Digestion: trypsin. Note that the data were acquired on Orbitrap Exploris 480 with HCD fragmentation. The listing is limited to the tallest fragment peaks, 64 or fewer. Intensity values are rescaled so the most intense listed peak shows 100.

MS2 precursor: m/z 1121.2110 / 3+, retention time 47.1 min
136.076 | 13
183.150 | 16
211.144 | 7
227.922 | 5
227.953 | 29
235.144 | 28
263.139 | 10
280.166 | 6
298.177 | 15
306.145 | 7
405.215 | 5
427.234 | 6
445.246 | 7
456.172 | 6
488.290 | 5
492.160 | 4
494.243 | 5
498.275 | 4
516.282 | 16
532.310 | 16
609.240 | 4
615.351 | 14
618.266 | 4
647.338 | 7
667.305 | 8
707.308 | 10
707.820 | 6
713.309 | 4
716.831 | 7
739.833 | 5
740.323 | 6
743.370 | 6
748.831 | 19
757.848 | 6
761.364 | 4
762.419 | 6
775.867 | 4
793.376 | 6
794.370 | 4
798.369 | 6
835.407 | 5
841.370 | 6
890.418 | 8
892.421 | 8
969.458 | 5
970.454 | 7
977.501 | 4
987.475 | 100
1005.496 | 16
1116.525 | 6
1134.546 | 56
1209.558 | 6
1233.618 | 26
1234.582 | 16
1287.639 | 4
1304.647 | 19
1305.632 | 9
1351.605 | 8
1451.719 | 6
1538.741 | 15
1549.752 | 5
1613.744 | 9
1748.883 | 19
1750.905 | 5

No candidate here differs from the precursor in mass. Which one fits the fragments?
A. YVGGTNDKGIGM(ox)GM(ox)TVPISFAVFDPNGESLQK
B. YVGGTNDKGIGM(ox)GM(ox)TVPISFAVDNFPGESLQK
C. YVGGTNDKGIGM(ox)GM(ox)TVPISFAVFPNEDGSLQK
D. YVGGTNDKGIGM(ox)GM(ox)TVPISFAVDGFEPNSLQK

C, peptide YVGGTNDKGIGM(ox)GM(ox)TVPISFAVFPNEDGSLQK.

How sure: very strong, 99%
Ions assigned: y9 = 987.48, y10 = 1134.55, a2 = 235.14, y11 = 1233.62, y16 = 1748.88, y12 = 1304.65, b15-H2O++ = 748.83, b10 = 1005.50, int(PI-CO) = 183.15, int(PISFA) = 516.28, y5 = 532.31, y14 = 1538.74, int(TVP) = 298.18, int(PISFAV) = 615.35, immonium Y = 136.08, b2 = 263.14, b7 = 707.31, b16 = 1613.74, y8 = 890.42, b9 = 892.42, int(PI) = 211.14, int(PISF) = 445.25, y6 = 647.34, y9-NH3 = 970.45, int(SFA) = 306.15, b12 = 1209.56, y13 = 1451.72, b16-H2O++ = 798.37, y10-H2O = 1116.53, b15++ = 757.85, int(PNED) = 456.17, int(TVP-H2O) = 280.17, y9-H2O = 969.46, int(SFAV) = 405.22, b8 = 835.41, y9++ = 494.24, y14-NH3++ = 761.36, a10 = 977.50, y12-NH3 = 1287.64